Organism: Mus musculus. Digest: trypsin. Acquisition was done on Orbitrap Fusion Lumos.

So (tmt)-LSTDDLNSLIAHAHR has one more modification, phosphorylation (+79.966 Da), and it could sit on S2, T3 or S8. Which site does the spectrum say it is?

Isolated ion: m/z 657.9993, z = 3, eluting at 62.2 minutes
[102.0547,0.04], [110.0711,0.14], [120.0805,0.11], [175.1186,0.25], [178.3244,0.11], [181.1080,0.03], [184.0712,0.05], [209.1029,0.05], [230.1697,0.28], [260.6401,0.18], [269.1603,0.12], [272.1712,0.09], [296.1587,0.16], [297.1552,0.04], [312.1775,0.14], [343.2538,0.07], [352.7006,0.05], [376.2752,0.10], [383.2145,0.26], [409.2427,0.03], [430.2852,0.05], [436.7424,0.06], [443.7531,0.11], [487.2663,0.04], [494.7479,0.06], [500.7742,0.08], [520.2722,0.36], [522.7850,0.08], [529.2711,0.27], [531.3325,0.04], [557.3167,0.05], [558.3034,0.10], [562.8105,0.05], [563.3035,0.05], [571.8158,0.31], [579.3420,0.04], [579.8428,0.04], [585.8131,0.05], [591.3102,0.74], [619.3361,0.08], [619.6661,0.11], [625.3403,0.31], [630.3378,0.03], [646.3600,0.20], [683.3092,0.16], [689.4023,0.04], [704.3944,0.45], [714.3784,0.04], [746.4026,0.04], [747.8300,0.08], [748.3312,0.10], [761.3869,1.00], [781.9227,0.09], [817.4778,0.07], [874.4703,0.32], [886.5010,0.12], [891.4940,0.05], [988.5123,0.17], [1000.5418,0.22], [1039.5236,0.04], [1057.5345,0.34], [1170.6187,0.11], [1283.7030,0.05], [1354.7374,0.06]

Compatible with b4 at 646.3600, b5 at 761.3869 and b6 at 874.4703: S8. Not compatible: T3. b4 at 646.3600, b5 at 761.3869 and b6 at 874.4703 can be explained by S8 but not by S2. The position is S8, as in (tmt)-LSTDDLNS(ph)LIAHAHR.

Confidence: almost certain
Labelled peaks: [(175.1186, "y1 +R"), (312.1775, "y2 +H"), (383.2145, "y3 +A"), (520.2722, "y4 +H"), (260.6401, "y4 2+"), (591.3102, "y5 +A"), (296.1587, "y5 2+"), (704.3944, "y6 +I"), (352.7006, "y6 2+"), (817.4778, "y7 +L"), (409.2427, "y7 2+"), (343.2538, "b1 +(tmt)-L"), (430.2852, "b2 +S"), (531.3325, "b3 +T"), (646.3600, "b4 +D"), (761.3869, "b5 +D"), (874.4703, "b6 +L"), (988.5123, "b7 +N"), (886.5010, "y8-H3PO4"), (443.7531, "y8-H3PO4 2+"), (1000.5418, "y9-H3PO4"), (500.7742, "y9-H3PO4 2+"), (557.3167, "y10-H3PO4 2+"), (1057.5345, "b8-H3PO4"), (1170.6187, "b9-H3PO4"), (1283.7030, "b10-H3PO4"), (1354.7374, "b11-H3PO4"), (746.4026, "b12-H3PO4 2+"), (781.9227, "b13-H3PO4 2+"), (625.3403, "p-H3PO4 3+"), (181.1080, "int(AH-CO)"), (209.1029, "int(AH)"), (110.0711, "H immonium"), (230.1697, "intact tag")]